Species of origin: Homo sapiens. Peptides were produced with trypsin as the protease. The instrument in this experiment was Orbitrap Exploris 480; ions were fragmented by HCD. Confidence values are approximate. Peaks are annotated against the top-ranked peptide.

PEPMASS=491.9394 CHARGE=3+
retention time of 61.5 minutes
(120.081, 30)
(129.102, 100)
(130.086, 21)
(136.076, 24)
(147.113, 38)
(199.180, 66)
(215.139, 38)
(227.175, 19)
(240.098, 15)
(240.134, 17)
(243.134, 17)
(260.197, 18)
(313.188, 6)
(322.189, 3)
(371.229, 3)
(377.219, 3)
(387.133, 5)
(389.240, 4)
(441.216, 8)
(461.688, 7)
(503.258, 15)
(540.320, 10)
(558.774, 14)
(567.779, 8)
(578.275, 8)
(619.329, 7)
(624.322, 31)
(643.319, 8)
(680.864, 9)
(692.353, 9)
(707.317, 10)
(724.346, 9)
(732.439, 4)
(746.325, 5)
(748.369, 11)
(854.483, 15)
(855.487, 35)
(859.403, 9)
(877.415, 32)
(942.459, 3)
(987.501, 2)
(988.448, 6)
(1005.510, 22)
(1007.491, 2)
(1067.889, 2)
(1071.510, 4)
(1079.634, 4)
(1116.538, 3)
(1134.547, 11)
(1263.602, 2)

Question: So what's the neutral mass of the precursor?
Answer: The neutral mass is 1472.796 Da, from (m/z − 1.00728) × 3.

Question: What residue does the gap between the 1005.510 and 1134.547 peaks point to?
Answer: Observed difference: 129.037. Matching residue: glutamate (E). Residue mass: 129.043.

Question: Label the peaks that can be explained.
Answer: 129.102 is y1-H2O; 130.086 is y1-NH3; 147.113 is y1; 199.180 is a2; 215.139 is int. LE-CO; 227.175 is b2; 243.134 is int. LE; 260.197 is y2; 371.229 is y3-H2O; 389.240 is y3; 503.258 is y8^2+; 558.774 is y9-H2O^2+; 567.779 is y9^2+; 619.329 is y5; 624.322 is y10^2+; 680.864 is y11^2+; 748.369 is y6; 855.487 is b7; 859.403 is y7-H2O; 877.415 is y7; 987.501 is y8-H2O; 1005.510 is y8; 1116.538 is y9-H2O; 1134.547 is y9

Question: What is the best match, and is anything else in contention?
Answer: {"IILEKEETEELK": 0.99}

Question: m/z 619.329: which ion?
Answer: m/z 619.329, ion y5, the last 5 residues (TEELK), charge 1+.

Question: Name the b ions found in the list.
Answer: b2 and b7.

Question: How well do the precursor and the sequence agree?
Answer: Taking 491.9397 as the calculated m/z, the error equals -0.7 ppm.

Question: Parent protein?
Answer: X-ray repair cross-complementing protein 6 (XRCC6, P12956), residues 327 to 338.